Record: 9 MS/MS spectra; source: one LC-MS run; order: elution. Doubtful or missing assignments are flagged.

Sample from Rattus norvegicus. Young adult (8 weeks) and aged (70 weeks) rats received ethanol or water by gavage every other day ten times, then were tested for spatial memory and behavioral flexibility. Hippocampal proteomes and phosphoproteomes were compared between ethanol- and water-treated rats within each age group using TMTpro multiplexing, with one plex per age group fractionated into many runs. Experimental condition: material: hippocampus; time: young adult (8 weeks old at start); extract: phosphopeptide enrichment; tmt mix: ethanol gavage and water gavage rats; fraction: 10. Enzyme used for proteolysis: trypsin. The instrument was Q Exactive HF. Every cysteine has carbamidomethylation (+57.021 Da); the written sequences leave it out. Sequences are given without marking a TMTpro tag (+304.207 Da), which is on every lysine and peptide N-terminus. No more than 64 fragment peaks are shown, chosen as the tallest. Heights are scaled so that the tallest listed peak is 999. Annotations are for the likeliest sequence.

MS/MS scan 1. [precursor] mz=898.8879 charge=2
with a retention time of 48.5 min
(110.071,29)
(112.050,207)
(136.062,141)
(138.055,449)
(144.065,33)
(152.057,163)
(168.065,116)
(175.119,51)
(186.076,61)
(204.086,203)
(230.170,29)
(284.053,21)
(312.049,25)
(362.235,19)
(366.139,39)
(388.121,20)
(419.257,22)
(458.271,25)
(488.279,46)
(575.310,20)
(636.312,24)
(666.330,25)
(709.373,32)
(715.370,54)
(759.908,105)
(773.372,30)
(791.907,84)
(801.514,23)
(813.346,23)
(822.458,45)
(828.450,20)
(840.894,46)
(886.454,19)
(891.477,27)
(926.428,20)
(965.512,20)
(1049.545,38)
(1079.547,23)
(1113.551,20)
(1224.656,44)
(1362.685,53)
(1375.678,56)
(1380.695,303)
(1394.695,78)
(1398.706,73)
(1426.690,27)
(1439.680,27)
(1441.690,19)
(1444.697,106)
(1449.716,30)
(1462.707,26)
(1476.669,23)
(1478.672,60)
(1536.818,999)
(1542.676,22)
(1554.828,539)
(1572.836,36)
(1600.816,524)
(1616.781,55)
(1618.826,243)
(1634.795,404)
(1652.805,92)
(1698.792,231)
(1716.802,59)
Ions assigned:
mz,ion
175.119,y1
636.312,y5
773.372,y6
886.454,y7
362.235,b1
419.257,b2
458.271,y4-CH4SO
709.373,y6-CH4SO
822.458,y7-CH4SO
1113.551,y10-H3PO4
488.279,b3-H3PO4
575.310,b4-H3PO4
813.346,b6-H3PO4
926.428,b7-H3PO4
110.071,Imm-H
Putative peptide: GGS(ph)SAS(ph)LHNSLM(ox)R (confidence 0.85)

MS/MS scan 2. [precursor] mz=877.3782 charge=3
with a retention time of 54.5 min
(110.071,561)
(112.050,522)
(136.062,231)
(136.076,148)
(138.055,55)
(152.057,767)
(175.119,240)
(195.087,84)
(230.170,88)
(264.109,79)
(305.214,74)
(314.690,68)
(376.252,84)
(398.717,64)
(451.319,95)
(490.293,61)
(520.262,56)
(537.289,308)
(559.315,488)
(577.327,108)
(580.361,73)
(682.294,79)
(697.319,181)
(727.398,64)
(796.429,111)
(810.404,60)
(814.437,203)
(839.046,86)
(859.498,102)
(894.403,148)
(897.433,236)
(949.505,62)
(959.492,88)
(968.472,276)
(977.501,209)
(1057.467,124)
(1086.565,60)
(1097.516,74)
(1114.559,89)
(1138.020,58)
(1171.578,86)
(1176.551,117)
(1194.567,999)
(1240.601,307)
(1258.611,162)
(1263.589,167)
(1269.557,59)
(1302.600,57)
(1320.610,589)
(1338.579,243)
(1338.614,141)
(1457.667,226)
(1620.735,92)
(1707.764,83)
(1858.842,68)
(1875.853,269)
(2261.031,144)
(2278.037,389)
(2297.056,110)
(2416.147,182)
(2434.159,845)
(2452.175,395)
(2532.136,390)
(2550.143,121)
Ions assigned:
mz,ion
175.119,y1
537.289,y4
697.319,y5
810.404,y6
897.433,y7
968.472,y8
1097.516,y9
1194.567,y10
376.252,b1
490.293,b3
1269.557,b10
520.262,y4-NH3
1176.551,y10-H2O
1263.589,y11-H3PO4
1320.610,y12-H3PO4
1457.667,y13-H3PO4
1620.735,y14-H3PO4
1707.764,y15-H3PO4
1875.853,y17-H3PO4
559.315,b4-H3PO4
727.398,b6-H3PO4
814.437,b7-H3PO4
894.403,b7-H2O
977.501,b8-H3PO4
1057.467,b8-H2O
1114.559,b9-H3PO4
1171.578,b10-H3PO4
1338.579,b11-H3PO4
195.087,HG internal
110.071,Imm-H
136.076,Imm-Y
305.214,intact tag
Putative peptide: AGGS(ph)PASYHGS(ph)PEASLCPQHR (confidence 0.99)

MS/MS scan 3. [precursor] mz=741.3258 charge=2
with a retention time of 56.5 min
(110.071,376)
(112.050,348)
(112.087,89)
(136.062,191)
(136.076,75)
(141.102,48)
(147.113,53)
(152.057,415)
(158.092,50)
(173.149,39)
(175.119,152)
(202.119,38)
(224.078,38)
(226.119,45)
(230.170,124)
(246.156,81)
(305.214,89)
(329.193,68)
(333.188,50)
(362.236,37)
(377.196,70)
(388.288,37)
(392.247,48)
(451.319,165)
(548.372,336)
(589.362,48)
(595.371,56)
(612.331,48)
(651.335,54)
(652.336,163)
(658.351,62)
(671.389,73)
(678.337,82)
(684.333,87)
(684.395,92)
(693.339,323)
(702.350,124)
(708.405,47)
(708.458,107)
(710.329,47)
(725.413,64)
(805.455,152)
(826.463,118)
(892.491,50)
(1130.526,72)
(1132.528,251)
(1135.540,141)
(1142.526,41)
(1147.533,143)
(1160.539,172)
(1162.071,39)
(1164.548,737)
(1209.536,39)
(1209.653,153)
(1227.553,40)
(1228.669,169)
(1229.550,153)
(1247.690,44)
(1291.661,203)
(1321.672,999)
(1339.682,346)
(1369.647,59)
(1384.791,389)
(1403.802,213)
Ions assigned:
mz,ion
175.119,y1
246.156,y2
377.196,y3
362.236,b1
589.362,b3
158.092,y1-NH3
112.087,Imm-R-NH3
305.214,intact tag
Putative peptide: GLNS(ph)SM(ox)DMAR (confidence 0.60); or GLNSS(ph)M(ox)DMAR (confidence 0.30)
Positional isomers that this scan does not fully resolve.

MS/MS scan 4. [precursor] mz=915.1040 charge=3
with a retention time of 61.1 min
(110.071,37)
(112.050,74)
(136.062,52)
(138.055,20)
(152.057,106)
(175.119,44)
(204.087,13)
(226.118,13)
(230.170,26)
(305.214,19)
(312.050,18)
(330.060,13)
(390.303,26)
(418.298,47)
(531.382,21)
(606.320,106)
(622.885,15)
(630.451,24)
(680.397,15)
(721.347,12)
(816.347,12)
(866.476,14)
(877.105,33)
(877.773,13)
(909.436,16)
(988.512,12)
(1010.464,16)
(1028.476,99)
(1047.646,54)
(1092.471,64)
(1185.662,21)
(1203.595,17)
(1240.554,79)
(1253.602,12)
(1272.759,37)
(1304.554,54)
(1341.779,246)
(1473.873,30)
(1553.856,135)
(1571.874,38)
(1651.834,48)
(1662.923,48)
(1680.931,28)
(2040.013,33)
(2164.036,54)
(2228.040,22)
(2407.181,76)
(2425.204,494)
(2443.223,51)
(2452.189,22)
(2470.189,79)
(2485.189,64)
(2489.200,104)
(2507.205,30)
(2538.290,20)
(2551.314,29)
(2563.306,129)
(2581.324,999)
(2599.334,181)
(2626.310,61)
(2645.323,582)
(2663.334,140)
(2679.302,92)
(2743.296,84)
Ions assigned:
mz,ion
175.119,y1
606.320,y6
721.347,y7
1092.471,y10
1304.554,y12
418.298,b1
531.382,b2
630.451,b3
1047.646,b7
1272.759,b9
1651.834,b12
1028.476,y10-CH4SO
1240.554,y12-CH4SO
2228.040,y21-H3PO4
1341.779,b10-H3PO4
1553.856,b12-H3PO4
2040.013,b16-H3PO4
390.303,a1
909.436,prec-NH3 3+
2743.296,prec
110.071,Imm-H
305.214,intact tag
Putative peptide: ILVSSSRPQS(ph)PDHM(ox)SDASVSSR (confidence 0.90)

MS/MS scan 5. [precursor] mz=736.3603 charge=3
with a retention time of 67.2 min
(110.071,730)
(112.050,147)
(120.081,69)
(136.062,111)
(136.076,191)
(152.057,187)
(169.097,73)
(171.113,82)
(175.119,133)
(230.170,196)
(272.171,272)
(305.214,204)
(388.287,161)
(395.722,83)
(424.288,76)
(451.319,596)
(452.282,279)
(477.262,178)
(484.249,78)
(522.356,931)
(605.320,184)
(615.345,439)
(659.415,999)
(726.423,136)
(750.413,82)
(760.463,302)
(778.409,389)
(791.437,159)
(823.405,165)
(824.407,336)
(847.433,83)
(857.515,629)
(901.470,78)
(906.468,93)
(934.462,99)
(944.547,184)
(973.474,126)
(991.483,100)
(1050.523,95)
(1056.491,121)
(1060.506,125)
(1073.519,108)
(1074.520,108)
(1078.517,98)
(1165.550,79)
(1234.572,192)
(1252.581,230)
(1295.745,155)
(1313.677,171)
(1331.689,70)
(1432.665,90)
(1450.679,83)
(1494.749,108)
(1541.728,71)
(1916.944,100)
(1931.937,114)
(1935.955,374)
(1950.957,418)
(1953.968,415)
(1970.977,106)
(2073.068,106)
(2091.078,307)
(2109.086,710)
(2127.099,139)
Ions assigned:
mz,ion
451.319,y1
522.356,y2
659.415,y3
760.463,y4
857.515,y5
944.547,y6
452.282,b1
615.345,b2
778.409,b3
1331.689,y11-H3PO4
1494.749,y12-H3PO4
847.433,b4-H2O
934.462,b5-H3PO4
991.483,b6-H3PO4
1078.517,b7-H3PO4
1165.550,b8-H3PO4
1252.581,b9-H3PO4
1450.679,b11-H3PO4
424.288,a1
750.413,a3
110.071,Imm-H
120.081,Imm-F
136.076,Imm-Y
305.214,intact tag
Putative peptide: FYYSS(ph)GSSSPTHAK (confidence 0.35); or FYYS(ph)SGSSSPTHAK (confidence 0.25); or FYYSSGS(ph)SSPTHAK (confidence 0.20); or FYYSSGSS(ph)SPTHAK (confidence 0.15)
Positional isomers that this scan does not fully resolve.

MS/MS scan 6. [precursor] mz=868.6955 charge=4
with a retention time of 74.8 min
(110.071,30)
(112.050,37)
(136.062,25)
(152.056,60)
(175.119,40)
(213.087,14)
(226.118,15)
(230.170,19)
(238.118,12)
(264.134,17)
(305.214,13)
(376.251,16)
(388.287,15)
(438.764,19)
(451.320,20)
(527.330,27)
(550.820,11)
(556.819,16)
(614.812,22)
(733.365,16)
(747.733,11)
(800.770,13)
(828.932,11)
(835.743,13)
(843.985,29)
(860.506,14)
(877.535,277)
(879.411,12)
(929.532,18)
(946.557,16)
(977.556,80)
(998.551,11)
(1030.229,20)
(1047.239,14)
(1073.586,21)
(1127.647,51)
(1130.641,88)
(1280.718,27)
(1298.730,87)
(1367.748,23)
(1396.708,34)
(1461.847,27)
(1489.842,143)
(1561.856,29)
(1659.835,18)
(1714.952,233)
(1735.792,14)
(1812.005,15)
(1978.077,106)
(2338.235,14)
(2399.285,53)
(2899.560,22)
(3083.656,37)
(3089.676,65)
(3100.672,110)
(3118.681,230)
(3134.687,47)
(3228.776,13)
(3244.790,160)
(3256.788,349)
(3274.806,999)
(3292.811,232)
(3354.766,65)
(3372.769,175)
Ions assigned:
mz,ion
175.119,y1
527.330,y5
877.535,y8
614.812,y11 2+
1396.708,y13
879.411,y16 2+
376.251,b1
438.764,b6 2+
1127.647,b9
1489.842,b13
1714.952,b15
1812.005,b16
860.506,y8-NH3
946.557,y9-H3PO4
1130.641,y11-H3PO4
1298.730,y13-H3PO4
733.365,y14-H3PO4 2+
1659.835,y16-H3PO4
1978.077,b18-H3PO4
1073.586,b20-H3PO4 2+
1461.847,a13
305.214,intact tag
Putative peptide: AATATRPPGPPPAPQPPS(ph)PAPSS(ph)PPRPALAR (confidence 0.85)

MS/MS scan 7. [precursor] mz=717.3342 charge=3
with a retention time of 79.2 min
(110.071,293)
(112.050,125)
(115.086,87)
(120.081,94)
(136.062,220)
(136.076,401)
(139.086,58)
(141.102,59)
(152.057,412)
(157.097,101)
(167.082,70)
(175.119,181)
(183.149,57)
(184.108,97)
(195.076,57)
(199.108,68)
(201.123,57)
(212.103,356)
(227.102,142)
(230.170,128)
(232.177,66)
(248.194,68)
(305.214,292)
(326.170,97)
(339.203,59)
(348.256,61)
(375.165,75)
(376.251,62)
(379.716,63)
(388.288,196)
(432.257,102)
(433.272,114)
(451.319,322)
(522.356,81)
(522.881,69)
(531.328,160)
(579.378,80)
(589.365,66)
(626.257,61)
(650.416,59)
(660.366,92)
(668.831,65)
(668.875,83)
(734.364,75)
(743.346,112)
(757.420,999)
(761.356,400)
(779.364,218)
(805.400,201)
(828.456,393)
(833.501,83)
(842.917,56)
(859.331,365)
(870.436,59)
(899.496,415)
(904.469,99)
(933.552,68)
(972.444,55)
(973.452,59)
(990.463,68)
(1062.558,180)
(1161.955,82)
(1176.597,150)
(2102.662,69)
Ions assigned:
mz,ion
175.119,y1
432.257,y4
531.328,y5
660.366,y6
757.420,y7
828.456,y8
899.496,y9
1062.558,y10
1176.597,y11
779.364,b5-H3PO4
859.331,b5-H2O
990.463,b7-H3PO4
326.170,PEV internal
375.165,PNY internal
136.076,Imm-Y
305.214,intact tag
Putative peptide: TS(ph)CGSPNYAAPEVISGR (confidence 0.55); or T(ph)SCGSPNYAAPEVISGR (confidence 0.30); or TSCGS(ph)PNYAAPEVISGR (confidence 0.15)
Positional isomers that this scan does not fully resolve.

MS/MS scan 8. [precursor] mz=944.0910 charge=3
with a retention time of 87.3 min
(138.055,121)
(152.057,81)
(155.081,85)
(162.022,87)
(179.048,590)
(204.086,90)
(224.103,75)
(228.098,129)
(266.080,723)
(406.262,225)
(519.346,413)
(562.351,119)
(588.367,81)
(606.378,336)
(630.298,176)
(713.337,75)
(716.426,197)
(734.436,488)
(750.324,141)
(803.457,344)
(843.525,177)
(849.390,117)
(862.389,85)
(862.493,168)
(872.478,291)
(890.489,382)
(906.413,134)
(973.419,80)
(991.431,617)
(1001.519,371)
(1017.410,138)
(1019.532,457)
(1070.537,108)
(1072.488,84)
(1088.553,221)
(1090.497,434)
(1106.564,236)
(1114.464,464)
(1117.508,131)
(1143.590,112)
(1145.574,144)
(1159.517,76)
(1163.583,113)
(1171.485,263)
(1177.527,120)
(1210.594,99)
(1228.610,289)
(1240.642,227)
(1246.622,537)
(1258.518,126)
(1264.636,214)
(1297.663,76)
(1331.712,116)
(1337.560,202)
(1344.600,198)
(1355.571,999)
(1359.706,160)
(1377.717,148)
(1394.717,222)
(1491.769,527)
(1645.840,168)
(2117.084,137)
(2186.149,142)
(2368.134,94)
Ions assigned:
mz,ion
179.048,y1
266.080,y2
1017.410,y9
1114.464,y10
1171.485,y11
1258.518,y12
1355.571,y13
406.262,b1
519.346,b2
606.378,b3
734.436,b4
1117.508,b7
1337.560,y13-H2O
588.367,b3-H2O
716.426,b4-H2O
803.457,b5-H3PO4
890.489,b6-H3PO4
1019.532,b7-H3PO4
1106.564,b8-H3PO4
1163.583,b9-H3PO4
1264.636,b10-H3PO4
1344.600,b10-H2O
1377.717,b11-H3PO4
2368.134,b21-H3PO4
155.081,GP internal
Putative peptide: TLSQS(ph)SESGTLPSGPPGHTMEVSC (confidence 0.85); or TLSQSS(ph)ESGTLPSGPPGHTMEVSC (confidence 0.10)
Positional isomers that this scan does not fully resolve.

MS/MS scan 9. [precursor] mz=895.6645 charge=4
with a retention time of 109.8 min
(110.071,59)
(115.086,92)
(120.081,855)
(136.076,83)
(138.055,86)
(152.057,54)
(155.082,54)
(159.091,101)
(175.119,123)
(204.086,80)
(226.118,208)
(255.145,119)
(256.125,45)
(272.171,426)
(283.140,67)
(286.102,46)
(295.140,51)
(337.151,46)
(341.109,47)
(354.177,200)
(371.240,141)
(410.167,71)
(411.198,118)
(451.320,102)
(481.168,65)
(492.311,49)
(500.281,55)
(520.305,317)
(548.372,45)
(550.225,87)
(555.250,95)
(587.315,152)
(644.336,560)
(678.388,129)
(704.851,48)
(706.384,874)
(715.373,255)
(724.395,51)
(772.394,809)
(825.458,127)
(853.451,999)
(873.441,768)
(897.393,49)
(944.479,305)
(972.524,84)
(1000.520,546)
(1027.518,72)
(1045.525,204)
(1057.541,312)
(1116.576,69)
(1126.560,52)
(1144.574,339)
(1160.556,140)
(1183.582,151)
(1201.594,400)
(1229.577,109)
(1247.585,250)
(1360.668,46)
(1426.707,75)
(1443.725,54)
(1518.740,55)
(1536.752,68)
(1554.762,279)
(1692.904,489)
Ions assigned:
mz,ion
175.119,y1
272.171,y2
371.240,y3
500.281,y4
587.315,y5
644.336,y6
715.373,y7
772.394,y8
873.441,y9
944.479,y10
1045.525,y11
1160.556,y12
1247.585,y13
1360.668,y14
1518.740,y16
520.305,b3
706.384,b4
853.451,b5
1000.520,b6
1057.541,b7
1144.574,b8
1201.594,b9
1426.707,b11
1554.762,b12
255.145,y2-NH3
1027.518,y11-H2O
1229.577,y13-H2O
1126.560,b8-H2O
1183.582,b9-H2O
1536.752,b12-H2O
492.311,a3
678.388,a4
825.458,a5
972.524,a6
1116.576,a8
155.082,GP internal
226.118,PQ internal
283.140,GPQ internal
354.177,PQQ internal
411.198,GPQQ internal
120.081,Imm-F
159.091,Imm-W
Putative peptide: SGAWFFGSGPQQPS(ph)QDGTLSDTATGAGSEVPR (confidence 0.90); or SGAWFFGSGPQQPSQDGT(ph)LSDTATGAGSEVPR (confidence 0.05)
Positional isomers that this scan does not fully resolve.